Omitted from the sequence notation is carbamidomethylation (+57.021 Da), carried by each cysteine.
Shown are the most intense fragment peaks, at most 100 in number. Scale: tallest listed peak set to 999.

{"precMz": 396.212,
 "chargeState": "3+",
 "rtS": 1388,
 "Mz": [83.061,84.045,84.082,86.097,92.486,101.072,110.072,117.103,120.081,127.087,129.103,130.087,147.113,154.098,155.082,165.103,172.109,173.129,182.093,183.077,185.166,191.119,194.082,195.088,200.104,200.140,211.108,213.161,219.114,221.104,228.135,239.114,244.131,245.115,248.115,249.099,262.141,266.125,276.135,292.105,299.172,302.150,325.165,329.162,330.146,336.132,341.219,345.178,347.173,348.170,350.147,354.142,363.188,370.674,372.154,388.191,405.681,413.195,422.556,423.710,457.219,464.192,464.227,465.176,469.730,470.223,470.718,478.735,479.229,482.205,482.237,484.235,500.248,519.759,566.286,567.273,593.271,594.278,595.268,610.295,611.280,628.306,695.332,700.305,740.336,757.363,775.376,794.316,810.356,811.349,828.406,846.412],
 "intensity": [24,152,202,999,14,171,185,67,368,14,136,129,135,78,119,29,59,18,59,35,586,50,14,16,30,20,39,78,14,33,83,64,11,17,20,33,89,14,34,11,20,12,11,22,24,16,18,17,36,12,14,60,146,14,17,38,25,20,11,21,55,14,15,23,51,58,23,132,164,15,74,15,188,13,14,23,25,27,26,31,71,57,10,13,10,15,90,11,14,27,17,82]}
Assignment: LVQAFQHTDK, firm, 99%
Elemental formula: C53H83N15O16 | Monoisotopic mass: 1185.6142 Da | Cleavages seen: 8 of 9 | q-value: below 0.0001
Matched peaks: 84.045: imm(Q-17), 84.082: imm(K-17), 86.097: imm(L/I), 101.072: imm(Q), 110.072: imm(H), 120.081: imm(F), 129.103: y1-18, 130.087: y1-17, 147.113: y1, 172.109: internal QA-28, 185.166: a2, 191.119: internal AF-28, 200.104: internal QA, 200.140: internal VQ-28, 213.161: b2, 219.114: internal AF, 221.104: internal HT-18, 228.135: internal VQ, 239.114: internal HT, 244.131: y2-18, 245.115: y2-17, 262.141: y2, 266.125: internal QH, 276.135: internal FQ, 299.172: internal VQA, 336.132: internal HTD-18, 341.219: b3, 345.178: y3-18, 347.173: internal QAF, 354.142: internal HTD, 363.188: y3, 388.191: y6^2, 413.195: internal FQH, 423.710: y7^2, 478.735: y8-18^2, 479.229: y8-17^2, 482.237: y4-18, 484.235: internal AFQH, 500.248: y4, 610.295: y5-18, 611.280: y5-17, 628.306: y5, 757.363: y6-18, 775.376: y6, 828.406: y7-18, 846.412: y7

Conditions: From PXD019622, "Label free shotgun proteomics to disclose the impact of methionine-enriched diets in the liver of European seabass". Biological source: Dicentrarchus labrax. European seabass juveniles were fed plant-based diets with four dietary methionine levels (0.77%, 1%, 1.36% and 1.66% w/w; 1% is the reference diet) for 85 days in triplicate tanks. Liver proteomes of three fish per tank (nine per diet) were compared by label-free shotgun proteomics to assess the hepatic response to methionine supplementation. Proteolysis was carried out with trypsin. MS/MS acquired on Q Exactive.